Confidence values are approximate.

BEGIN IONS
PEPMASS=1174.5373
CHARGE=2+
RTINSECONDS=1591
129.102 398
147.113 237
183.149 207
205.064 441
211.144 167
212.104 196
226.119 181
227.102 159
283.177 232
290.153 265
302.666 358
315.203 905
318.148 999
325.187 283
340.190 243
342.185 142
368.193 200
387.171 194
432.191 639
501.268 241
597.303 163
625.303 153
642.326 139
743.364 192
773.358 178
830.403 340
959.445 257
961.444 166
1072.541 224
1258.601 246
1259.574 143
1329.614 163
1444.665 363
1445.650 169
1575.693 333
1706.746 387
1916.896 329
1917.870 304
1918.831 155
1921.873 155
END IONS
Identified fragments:
ion	m/z
y1+	147.113
y3+	315.203
y5+	501.268
y8+	743.364
y9+	830.403
y10+	959.445
y11+	1072.541
y13+	1258.601
y14+	1329.614
y15+	1444.665
y16+	1575.693
y17+	1706.746
y19+	1916.896
b2+	205.064
b3+	318.148
b4+	432.191
b6+	642.326
b7+	773.358
y1-H2O+	129.102
b4-CH4SO+	368.193
b6-NH3+	625.303
a3+	290.153
int PI-CO	183.149
int PI	211.144
int NP	212.104
int EP	227.102
int INP	325.187
int PIM	342.185
Candidate sequences:
1. M[Oxidation]GINPIMMS[Formyl]AGELESGNAGEPAK: 90%
Theoretical neutral mass: 2347.0494 Da
Bonds covered: 15 of 22

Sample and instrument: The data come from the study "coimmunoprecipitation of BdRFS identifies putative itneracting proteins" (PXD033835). The sample is from Brachypodium distachyon. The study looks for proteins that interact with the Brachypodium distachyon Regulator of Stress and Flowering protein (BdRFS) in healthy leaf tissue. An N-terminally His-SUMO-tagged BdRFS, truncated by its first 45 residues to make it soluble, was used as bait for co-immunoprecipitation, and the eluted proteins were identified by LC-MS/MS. Sample details: material: leaf; health: healthy; extract: co-immunoprecipitation eluate, in-gel trypsin digest. Cleaved with trypsin. The instrument was Q Exactive HF, and the fragmentation method was HCD.